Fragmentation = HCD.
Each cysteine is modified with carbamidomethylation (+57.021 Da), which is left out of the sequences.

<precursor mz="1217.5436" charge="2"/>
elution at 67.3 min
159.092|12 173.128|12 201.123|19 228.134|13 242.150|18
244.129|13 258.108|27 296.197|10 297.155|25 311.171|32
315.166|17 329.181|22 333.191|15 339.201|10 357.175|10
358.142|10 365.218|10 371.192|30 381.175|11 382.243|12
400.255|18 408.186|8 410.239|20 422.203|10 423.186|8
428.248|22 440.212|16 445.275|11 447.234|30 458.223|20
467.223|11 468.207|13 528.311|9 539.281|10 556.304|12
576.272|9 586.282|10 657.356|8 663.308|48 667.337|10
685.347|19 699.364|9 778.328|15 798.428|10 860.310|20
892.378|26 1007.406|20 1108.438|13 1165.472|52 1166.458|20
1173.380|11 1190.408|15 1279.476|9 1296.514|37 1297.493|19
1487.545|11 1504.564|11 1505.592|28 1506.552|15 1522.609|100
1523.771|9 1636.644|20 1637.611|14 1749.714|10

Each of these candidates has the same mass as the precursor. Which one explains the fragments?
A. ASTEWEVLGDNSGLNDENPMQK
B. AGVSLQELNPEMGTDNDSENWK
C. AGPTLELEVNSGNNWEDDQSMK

B fits best.

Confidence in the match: 99%
Annotation: [(333.19, "y2"), (447.23, "y3"), (576.27, "y4"), (663.31, "y5"), (778.33, "y6"), (892.38, "y7"), (1007.41, "y8"), (1108.44, "y9"), (1165.47, "y10"), (1296.51, "y11"), (1522.61, "y13"), (1636.64, "y14"), (1749.71, "y15"), (228.13, "b3"), (315.17, "b4"), (428.25, "b5"), (556.30, "b6"), (685.35, "b7"), (798.43, "b8"), (1279.48, "y11-NH3"), (1505.59, "y13-NH3"), (297.16, "b4-H2O"), (410.24, "b5-H2O"), (539.28, "b6-NH3"), (667.34, "b7-H2O"), (400.26, "a5"), (528.31, "a6"), (657.36, "a7"), (173.13, "internal SL-CO"), (201.12, "internal SL"), (242.15, "internal LQ"), (244.13, "internal GVS"), (258.11, "internal QE"), (311.17, "internal SLQ-H2O"), (329.18, "internal SLQ"), (357.18, "internal ELN"), (358.14, "internal PEM"), (371.19, "internal LQE"), (458.22, "internal SLQE"), (159.09, "Imm-W")]